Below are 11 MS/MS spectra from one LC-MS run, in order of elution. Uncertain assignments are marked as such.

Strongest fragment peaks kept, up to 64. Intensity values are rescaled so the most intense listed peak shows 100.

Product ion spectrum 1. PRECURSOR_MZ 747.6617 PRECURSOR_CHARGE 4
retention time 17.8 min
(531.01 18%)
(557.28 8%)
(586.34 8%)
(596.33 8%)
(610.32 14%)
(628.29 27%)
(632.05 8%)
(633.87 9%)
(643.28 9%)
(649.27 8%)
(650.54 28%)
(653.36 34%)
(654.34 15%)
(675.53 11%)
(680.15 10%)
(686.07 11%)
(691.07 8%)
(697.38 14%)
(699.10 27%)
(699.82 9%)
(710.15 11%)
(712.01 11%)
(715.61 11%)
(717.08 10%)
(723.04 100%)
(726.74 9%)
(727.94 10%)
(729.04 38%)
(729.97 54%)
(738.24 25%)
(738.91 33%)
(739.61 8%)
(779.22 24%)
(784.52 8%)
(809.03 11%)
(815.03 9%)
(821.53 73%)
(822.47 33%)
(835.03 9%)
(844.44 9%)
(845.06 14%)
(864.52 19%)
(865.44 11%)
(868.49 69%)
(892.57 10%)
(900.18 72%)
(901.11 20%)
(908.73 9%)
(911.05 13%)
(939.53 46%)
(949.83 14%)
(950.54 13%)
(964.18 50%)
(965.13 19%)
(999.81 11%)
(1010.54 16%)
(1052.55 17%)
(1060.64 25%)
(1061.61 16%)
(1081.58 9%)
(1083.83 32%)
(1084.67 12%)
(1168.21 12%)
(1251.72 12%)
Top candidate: no confident match

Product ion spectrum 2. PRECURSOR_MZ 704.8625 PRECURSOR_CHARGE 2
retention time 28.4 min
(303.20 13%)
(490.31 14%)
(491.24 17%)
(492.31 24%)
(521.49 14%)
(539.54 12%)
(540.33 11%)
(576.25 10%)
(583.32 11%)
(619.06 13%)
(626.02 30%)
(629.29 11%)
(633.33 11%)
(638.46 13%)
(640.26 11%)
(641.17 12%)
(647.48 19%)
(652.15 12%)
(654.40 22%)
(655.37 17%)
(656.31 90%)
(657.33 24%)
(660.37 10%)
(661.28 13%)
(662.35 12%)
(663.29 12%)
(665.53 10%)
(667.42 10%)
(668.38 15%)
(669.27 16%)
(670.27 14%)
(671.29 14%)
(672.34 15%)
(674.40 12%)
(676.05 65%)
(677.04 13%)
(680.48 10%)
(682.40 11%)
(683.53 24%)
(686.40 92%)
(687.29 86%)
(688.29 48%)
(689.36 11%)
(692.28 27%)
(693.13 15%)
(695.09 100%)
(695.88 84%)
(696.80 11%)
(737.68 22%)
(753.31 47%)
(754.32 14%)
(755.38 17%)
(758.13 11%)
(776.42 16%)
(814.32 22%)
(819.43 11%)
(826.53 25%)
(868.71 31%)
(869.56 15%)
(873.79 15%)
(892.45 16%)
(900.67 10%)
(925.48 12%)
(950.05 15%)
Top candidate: AGPEEVAVPNAAQR - highly likely
Precursor mass error: -0.1 ppm; Matched intensity: 18%; Bond coverage: 6 of 13; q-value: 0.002
Annotation: 656.31 y6, 753.31 b8, 826.53 y8, 657.33 y6 isotope, 755.38 y7, 669.27 y13^2, 754.32 b8 isotope, 303.20 y2, 925.48 y9, 583.32 b6

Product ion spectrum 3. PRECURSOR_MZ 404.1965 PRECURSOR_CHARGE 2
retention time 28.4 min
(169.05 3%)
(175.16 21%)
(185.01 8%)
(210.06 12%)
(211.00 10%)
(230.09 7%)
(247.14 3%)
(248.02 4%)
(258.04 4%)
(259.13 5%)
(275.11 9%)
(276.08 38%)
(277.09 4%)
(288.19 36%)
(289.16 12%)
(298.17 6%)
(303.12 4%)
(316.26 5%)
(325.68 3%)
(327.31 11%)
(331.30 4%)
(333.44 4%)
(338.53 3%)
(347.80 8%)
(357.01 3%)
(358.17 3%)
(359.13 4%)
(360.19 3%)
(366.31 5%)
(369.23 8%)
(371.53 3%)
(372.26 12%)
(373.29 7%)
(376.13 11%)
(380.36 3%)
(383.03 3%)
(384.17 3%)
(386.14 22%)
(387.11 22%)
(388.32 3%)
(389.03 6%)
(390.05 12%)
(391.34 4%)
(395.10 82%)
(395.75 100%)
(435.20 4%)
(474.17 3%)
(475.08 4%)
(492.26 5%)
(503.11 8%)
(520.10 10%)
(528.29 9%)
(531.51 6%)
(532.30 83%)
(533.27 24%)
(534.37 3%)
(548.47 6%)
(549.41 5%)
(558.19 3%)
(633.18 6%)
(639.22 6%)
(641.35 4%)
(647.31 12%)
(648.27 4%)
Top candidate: SSLDETR - less likely
Annotation: 532.30 b5, 395.10 p-H2O^2, 276.08 y2, 288.19 b3, 533.27 b5 isotope, 175.16 y1 or b2, 520.10 y4

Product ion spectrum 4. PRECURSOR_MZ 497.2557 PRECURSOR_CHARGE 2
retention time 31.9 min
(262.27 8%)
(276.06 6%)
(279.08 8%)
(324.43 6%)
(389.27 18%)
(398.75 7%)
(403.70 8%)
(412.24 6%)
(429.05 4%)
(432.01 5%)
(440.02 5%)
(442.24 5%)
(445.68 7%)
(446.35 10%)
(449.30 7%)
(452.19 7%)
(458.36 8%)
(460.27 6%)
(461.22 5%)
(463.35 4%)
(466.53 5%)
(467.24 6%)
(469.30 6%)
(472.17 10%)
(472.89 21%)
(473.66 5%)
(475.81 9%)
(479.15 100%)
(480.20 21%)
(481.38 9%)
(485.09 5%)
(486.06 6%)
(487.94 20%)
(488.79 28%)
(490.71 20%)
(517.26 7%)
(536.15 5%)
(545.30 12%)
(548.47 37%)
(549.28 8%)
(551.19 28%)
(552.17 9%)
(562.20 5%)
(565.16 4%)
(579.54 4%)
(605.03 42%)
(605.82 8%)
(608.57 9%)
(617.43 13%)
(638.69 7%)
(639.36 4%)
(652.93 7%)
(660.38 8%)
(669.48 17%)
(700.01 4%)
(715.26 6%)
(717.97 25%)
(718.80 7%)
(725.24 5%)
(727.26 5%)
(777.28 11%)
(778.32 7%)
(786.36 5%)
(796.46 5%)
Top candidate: unassigned

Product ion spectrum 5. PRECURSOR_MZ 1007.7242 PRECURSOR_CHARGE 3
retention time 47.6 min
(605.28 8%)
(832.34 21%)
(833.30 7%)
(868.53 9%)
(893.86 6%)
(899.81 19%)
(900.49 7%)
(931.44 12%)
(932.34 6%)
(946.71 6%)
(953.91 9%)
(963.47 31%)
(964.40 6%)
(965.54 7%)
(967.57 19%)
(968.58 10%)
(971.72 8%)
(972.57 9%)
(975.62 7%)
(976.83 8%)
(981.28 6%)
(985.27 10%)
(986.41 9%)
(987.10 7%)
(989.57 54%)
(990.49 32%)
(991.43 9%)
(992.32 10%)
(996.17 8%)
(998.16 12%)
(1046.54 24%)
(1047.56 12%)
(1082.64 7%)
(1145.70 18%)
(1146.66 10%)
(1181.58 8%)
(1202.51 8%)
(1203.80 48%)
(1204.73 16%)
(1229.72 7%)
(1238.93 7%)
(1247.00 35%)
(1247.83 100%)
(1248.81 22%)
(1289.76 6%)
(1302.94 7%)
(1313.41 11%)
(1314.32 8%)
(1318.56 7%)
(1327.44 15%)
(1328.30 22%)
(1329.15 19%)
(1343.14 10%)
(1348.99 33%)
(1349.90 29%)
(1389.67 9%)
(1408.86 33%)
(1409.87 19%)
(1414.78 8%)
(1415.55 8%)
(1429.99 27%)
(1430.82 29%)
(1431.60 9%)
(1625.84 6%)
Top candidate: no peptide assigned

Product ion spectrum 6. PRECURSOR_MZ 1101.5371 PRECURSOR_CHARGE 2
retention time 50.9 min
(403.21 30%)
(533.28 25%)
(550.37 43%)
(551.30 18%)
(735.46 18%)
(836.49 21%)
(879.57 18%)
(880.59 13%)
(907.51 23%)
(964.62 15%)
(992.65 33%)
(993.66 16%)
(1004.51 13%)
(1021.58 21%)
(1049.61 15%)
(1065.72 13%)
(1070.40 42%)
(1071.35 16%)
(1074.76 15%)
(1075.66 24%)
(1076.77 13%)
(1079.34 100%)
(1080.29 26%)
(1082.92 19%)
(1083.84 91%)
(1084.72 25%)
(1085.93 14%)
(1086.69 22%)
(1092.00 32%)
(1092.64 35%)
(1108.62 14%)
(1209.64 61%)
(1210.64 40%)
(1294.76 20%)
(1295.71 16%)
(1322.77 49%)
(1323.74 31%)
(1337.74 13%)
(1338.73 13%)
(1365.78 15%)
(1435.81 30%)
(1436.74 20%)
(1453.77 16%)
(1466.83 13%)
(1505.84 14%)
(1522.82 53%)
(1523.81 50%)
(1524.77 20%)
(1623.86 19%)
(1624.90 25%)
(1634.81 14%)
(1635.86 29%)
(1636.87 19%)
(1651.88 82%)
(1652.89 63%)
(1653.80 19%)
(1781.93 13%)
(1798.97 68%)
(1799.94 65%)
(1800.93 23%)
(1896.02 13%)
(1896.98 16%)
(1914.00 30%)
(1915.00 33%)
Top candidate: no peptide assigned

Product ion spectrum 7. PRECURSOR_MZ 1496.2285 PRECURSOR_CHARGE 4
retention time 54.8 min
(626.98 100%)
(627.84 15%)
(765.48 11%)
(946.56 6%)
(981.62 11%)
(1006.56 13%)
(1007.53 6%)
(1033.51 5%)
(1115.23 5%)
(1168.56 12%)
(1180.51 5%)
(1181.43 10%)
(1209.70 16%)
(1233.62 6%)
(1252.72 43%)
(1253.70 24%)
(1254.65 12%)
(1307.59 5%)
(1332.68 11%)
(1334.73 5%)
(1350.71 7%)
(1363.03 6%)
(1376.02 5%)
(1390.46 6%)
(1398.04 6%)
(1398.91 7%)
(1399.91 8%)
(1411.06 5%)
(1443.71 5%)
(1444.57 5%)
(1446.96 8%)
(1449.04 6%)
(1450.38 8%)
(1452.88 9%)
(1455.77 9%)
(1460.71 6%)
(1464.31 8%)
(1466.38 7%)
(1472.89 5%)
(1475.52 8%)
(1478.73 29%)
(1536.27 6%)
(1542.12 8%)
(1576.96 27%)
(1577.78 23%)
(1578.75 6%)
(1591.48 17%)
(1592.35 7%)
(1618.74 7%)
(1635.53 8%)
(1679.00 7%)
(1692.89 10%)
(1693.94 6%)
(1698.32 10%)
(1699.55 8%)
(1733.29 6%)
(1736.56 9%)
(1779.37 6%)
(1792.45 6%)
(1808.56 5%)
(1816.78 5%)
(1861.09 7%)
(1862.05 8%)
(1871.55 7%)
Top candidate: no confident match

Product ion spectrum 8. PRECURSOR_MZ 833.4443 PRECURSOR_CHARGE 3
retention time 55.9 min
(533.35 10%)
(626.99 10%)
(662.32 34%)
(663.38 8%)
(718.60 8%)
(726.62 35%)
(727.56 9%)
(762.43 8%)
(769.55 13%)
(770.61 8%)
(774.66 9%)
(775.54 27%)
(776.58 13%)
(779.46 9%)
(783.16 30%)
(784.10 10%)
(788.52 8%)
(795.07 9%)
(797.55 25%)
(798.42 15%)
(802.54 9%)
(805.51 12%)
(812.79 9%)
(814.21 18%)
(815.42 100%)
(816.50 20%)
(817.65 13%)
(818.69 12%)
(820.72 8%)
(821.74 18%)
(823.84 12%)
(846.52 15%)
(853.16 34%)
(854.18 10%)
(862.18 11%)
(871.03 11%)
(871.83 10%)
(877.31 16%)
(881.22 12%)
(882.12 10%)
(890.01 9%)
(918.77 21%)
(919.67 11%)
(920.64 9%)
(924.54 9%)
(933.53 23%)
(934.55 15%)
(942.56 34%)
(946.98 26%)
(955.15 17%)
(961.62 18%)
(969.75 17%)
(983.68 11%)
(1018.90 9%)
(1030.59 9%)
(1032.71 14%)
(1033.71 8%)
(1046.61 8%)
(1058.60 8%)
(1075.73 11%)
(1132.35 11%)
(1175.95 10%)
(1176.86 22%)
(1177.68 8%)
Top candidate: unknown

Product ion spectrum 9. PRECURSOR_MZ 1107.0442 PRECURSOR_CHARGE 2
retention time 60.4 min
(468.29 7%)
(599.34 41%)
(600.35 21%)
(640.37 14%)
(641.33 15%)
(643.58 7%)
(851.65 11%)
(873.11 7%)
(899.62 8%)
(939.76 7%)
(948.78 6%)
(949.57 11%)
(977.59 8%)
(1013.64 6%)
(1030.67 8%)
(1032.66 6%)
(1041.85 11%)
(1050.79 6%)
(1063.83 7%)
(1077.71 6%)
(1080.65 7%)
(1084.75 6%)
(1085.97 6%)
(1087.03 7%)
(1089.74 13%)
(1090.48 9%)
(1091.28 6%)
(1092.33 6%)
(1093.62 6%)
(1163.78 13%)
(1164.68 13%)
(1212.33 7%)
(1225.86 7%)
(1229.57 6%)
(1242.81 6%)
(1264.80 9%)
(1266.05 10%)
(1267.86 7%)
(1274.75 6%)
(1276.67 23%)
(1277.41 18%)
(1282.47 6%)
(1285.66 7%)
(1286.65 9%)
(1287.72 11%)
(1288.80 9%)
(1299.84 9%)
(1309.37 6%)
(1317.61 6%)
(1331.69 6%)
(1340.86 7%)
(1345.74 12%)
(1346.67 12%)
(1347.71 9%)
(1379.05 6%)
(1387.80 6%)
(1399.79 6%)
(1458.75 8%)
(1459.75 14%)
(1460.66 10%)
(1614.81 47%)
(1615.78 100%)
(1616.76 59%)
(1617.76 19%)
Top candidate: MMFC[+57.0215]LEHPDLALGVPLAGEL - about even
Annotation: 1614.81 b14, 599.34 y6, 600.35 y6 isotope, 1346.67 b11 isotope, 1345.74 b11, 1041.85 y19^2 or b19^2, 949.57 b7, 1264.80 y13, 1458.75 b12, 939.76 y10, 1274.75 b10, 1317.61 a11

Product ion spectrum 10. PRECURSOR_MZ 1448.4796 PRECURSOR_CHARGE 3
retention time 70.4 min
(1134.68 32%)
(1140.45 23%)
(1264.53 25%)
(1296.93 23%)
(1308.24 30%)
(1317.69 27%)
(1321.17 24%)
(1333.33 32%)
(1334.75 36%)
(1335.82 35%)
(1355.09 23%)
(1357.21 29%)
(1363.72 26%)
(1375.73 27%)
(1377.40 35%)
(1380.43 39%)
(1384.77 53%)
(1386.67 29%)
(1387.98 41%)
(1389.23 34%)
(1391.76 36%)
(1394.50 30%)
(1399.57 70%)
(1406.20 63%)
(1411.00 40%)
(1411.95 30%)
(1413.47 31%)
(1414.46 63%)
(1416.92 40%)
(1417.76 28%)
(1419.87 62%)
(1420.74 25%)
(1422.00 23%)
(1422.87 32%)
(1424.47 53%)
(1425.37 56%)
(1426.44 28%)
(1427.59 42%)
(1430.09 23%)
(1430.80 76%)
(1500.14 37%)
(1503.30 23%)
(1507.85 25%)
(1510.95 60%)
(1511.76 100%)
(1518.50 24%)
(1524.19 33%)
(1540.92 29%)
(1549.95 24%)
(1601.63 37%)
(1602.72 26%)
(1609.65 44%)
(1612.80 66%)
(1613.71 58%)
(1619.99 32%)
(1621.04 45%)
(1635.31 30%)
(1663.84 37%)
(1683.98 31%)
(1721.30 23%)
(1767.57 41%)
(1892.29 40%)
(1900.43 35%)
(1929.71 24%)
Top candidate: no reliable match

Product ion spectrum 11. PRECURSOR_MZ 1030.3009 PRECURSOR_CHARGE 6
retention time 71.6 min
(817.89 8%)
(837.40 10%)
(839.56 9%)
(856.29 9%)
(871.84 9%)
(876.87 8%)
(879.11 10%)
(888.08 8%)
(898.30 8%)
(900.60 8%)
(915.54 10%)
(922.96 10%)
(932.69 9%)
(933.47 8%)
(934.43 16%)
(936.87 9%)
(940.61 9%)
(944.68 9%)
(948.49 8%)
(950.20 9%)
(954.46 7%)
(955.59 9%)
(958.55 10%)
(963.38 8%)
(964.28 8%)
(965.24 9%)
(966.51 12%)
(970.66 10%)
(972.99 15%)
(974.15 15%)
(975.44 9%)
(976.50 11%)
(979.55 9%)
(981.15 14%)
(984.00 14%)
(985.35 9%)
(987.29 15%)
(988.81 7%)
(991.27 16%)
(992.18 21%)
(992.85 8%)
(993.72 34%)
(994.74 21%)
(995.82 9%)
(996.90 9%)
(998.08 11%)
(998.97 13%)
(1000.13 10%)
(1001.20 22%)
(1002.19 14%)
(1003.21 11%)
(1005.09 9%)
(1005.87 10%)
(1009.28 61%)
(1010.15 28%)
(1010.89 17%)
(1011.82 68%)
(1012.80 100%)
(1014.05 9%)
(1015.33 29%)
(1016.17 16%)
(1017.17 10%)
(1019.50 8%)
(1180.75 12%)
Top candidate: none found

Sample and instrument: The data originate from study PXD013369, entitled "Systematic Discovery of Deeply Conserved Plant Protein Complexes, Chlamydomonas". Species of origin: Chlamydomonas reinhardtii. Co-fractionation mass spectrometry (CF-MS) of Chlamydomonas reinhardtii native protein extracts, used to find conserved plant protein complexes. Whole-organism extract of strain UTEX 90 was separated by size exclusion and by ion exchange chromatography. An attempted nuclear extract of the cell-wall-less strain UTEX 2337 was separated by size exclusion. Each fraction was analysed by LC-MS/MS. Sample conditions: run type: fraction series; material: whole cells; fraction: 50. enzyme=trypsin. Fragmentation technique: CID. Fragment m/z values are accurate only to about 0.5.